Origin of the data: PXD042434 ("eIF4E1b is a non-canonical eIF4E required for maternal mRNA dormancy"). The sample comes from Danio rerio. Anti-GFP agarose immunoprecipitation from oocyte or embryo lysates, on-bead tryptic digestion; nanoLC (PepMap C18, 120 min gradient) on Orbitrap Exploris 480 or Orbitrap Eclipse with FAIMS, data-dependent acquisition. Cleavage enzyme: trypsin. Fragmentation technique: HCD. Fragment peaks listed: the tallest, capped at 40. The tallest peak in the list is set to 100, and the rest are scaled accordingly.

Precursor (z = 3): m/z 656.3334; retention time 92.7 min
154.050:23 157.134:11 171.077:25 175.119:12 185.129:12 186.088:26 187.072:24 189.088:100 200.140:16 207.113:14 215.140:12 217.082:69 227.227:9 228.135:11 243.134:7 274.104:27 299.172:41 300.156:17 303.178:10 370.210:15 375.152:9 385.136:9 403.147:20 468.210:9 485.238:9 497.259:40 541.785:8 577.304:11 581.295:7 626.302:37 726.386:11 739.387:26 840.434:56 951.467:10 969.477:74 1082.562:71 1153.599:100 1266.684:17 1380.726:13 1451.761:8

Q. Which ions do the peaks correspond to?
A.
157.134,internal IA-CO
175.119,y1
185.129,internal IA
186.088,internal AN
187.072,internal EG
189.088,a2
200.140,internal NI-CO
215.140,internal TL
217.082,b2
228.135,internal NI
243.134,internal EI
274.104,b3
299.172,internal IAN
300.156,internal GEI
303.178,y2
370.210,internal ANIA
375.152,a4
385.136,b4-H2O
403.147,b4
485.238,y8 2+
497.259,y4
541.785,y9 2+
577.304,y10 2+
626.302,y5
726.386,y13 2+
739.387,y6
840.434,y7
951.467,y8-H2O
969.477,y8
1082.562,y9
1153.599,y10
1266.684,y11
1380.726,y12
1451.761,y13

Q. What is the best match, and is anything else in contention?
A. {"SEGEIANIALETLEGHQR": "99%"}

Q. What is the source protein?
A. Flotillin-1b isoform X1 (flot1b, A0AC58HF97), residues 92 to 109.